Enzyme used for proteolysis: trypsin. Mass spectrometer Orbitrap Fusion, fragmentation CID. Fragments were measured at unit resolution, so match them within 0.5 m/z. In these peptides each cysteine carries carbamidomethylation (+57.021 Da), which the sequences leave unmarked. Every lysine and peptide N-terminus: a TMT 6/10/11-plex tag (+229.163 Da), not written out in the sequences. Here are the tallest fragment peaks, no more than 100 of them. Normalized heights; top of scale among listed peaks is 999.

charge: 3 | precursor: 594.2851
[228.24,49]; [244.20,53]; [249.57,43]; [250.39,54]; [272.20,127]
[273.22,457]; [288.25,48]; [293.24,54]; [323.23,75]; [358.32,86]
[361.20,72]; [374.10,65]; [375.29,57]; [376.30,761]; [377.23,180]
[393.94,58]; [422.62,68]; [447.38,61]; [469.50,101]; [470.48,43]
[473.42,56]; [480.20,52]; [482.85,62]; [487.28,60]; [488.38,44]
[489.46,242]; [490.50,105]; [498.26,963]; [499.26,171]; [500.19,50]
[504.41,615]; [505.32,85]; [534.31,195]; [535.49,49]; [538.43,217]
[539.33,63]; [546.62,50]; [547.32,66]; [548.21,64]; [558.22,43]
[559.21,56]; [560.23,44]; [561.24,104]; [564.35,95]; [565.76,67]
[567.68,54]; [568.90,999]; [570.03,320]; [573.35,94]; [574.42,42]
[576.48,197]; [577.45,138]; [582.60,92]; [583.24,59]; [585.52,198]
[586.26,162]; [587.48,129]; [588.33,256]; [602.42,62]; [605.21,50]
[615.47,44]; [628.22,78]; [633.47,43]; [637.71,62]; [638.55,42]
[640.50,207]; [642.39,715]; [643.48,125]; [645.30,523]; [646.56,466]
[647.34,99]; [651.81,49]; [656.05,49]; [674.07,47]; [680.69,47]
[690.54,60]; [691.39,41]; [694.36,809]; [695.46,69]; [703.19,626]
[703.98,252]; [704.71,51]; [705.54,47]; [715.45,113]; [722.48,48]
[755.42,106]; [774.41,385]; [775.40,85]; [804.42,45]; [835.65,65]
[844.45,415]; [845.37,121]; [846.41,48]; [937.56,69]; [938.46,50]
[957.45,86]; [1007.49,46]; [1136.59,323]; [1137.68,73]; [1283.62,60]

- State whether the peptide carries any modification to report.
  Nope.

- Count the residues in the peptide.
  Number of residues: 12.

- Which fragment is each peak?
  272.20 -> y2 | 323.23 -> y5^2+ | 358.32 -> b4^2+ | 361.20 -> b1 | 469.50 -> y7^2+ | 498.26 -> y4 | 499.26 -> y4 iso1 | 504.41 -> b6^2+ | 568.90 -> b7^2+ | 588.33 -> precursor-H2O^3+ | 642.39 -> b8^2+ | 645.30 -> y5 | 715.45 -> b4 | 755.42 -> b10^2+ | 774.41 -> y6 | 775.40 -> y6 iso1 | 844.45 -> b5 | 845.37 -> b5 iso1 | 937.56 -> y7 | 938.46 -> y7 iso1 | 1007.49 -> b6 | 1136.59 -> b7 | 1137.68 -> b7 iso1 | 1283.62 -> b8

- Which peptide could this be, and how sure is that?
  MPEQEYEFPEPR 99%

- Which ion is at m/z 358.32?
  That's b4^2+ at m/z 358.32, in other words the first 4 residues (MPEQ), charge 2+.

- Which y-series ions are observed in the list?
  y2, y4, y5, y6 and y7.